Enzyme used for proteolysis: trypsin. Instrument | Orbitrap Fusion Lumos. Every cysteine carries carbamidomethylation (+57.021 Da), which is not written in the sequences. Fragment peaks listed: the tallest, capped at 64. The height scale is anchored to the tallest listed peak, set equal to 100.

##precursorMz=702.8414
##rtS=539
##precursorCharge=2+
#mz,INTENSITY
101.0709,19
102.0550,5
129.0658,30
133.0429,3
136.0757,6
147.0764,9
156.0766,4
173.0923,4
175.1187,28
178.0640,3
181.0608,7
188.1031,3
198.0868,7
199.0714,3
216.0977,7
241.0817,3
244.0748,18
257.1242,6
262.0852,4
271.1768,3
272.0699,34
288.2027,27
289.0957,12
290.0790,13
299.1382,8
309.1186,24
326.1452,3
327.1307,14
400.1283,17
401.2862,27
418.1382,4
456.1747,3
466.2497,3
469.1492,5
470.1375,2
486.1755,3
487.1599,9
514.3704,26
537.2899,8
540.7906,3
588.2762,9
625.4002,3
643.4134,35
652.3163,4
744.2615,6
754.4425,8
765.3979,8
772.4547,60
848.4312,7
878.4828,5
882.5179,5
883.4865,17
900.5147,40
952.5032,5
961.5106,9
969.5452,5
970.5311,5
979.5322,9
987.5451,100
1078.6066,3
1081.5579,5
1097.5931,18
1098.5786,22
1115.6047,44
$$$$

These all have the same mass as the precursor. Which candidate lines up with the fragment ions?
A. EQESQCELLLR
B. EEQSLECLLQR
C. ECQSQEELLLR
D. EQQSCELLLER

C

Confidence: near certain, 99%
Ions assigned: y8 (987.5451) | y6 (772.4547) | y9 (1115.6047) | y7 (900.5147) | y5 (643.4134) | b2-H2O (272.0699) | y1 (175.1187) | y2 (288.2027) | y3 (401.2862) | y4 (514.3704) | y9-NH3 (1098.5786) | immonium Q (101.0709) | y9-H2O (1097.5931) | b3-H2O (400.1283) | y7-NH3 (883.4865) | b2 (290.0790) | int CQ (289.0957) | b4-H2O (487.1599) | y6-H2O (754.4425) | int QS-H2O (198.0868) | int QS (216.0977) | b6-H2O (744.2615) | a1 (102.0550) | a2 (262.0852) | b3 (418.1382) | y2-NH3 (271.1768) | y5-H2O (625.4002) | int QS-CO (188.1031) | immonium C(cam) (133.0429)